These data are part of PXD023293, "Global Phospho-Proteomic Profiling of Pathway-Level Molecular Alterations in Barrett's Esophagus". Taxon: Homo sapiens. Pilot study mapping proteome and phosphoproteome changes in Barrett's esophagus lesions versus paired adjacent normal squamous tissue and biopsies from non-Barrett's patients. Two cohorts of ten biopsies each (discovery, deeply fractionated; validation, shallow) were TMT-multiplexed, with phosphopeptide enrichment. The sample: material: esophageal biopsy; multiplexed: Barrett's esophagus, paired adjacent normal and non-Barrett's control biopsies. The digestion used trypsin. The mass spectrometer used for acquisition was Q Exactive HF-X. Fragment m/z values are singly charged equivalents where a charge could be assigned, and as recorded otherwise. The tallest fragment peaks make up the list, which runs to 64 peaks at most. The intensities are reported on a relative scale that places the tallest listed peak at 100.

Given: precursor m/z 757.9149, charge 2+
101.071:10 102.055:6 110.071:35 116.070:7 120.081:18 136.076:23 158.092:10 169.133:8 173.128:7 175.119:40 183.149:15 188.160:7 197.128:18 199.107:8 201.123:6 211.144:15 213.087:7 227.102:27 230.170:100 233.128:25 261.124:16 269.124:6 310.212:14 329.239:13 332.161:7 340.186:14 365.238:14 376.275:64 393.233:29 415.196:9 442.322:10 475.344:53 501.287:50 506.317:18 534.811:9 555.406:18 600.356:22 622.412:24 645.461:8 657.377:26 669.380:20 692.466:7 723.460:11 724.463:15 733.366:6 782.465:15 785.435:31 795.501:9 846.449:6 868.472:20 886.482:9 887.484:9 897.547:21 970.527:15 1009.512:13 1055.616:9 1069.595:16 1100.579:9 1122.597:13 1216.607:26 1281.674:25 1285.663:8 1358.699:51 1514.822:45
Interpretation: [TMT6plex]-YIYIMGIQER - very high
Monoisotopic mass: 1513.8166 Da
Precursor mass error: -0.9 ppm
Intensity explained: 32%
Backbone bonds with an ion: 6 of 9
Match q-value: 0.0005
Neutral mass: 1513.815 Da
Residues whose order the peaks leave open: M5-G6, I7-E9
Peak identities: y(1) at 175.119, y(6) at 733.366, y(7) at 846.449, y(8) at 1009.512, y(9) at 1122.597, b(1) at 393.233, b(2) at 506.317, b(3) at 669.380, b(4) at 782.465, b(6) at 970.527, y(1)-NH3 at 158.092, y(3)-NH3 at 415.196, a(1) at 365.238, parent at 1514.822, imm. Q at 101.071, imm. E at 102.055, imm. Y at 136.076, tag ion at 230.170